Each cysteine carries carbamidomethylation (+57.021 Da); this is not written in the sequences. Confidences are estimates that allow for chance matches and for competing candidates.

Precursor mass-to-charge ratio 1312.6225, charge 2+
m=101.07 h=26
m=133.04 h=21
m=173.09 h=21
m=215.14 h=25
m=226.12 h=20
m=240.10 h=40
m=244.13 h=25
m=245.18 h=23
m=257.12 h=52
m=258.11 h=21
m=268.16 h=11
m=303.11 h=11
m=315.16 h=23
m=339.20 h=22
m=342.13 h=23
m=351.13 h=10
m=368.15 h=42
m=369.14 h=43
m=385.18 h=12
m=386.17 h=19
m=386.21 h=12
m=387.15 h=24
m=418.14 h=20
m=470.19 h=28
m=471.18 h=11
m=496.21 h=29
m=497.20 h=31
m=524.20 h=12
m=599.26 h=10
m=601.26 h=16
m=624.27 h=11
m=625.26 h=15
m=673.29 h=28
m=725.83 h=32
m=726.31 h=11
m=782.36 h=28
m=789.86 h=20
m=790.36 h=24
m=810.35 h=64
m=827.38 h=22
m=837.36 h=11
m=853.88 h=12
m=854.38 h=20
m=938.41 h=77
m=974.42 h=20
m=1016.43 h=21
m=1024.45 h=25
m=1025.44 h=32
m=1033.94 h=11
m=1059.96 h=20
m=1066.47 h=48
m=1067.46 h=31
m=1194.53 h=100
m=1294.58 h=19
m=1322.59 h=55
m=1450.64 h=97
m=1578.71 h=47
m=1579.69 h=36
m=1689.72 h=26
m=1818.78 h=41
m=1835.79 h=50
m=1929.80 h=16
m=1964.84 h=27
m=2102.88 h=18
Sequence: AACEQLHQQQQQQQEETAAATLL
Estimated confidence: near certain
Modified residues: only the fixed ones
Formula: C107H174N34O41S
Calculated mass: 2623.2296 Da
Intensity explained: 73%
Protein match: Transcriptional activator protein Pur-alpha (PURA, Q00577)
Taxon: Homo sapiens
Measured neutral mass: 2623.230 Da
Peptide ends: one end was not made by the enzyme
Interpreted peaks:
| m/z | ion |
|---|---|
| 101.07 | imm. Q |
| 133.04 | imm. C(cam) |
| 173.09 | internal TA |
| 215.14 | internal TL |
| 226.12 | internal TAA-H2O |
| 240.10 | internal EQ-H2O |
| 244.13 | internal TAA |
| 245.18 | y2 |
| 257.12 | internal QQ |
| 258.11 | internal EQ |
| 303.11 | b3 |
| 315.16 | internal TAAA |
| 368.15 | internal QQE-H2O |
| 369.14 | internal QEE-H2O |
| 385.18 | internal QQQ |
| 386.17 | internal QQE |
| 387.15 | internal QEE |
| 418.14 | internal CEQ |
| 673.29 | b6 |
| 725.83 | b12++ |
| 782.36 | a7 |
| 789.86 | b13++ |
| 810.35 | b7 |
| 853.88 | b14++ |
| 854.38 | b14++ iso1 |
| 938.41 | b8 |
| 974.42 | b16-NH3++ |
| 1024.45 | b17-H2O++ |
| 1059.96 | b18-H2O++ |
| 1066.47 | b9 |
| 1194.53 | b10 |
| 1322.59 | b11 |
| 1450.64 | b12 |
| 1578.71 | b13 |
| 1689.72 | b14-NH3 |
| 1818.78 | b15-NH3 |
| 1835.79 | b15 |
| 1964.84 | b16 |

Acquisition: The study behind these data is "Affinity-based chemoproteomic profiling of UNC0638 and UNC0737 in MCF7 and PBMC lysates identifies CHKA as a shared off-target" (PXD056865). Species: Homo sapiens. Experimental condition: strain: peripheral blood mononuclear cells; material: whole cell lysate; extract: affinity pull-down on immobilised UNC0965 (biotinylated UNC0638). For digestion, trypsin was used. Instrument for these spectra: Q Exactive. Fragment peaks have been charge-reduced to 1+ wherever their charge could be determined.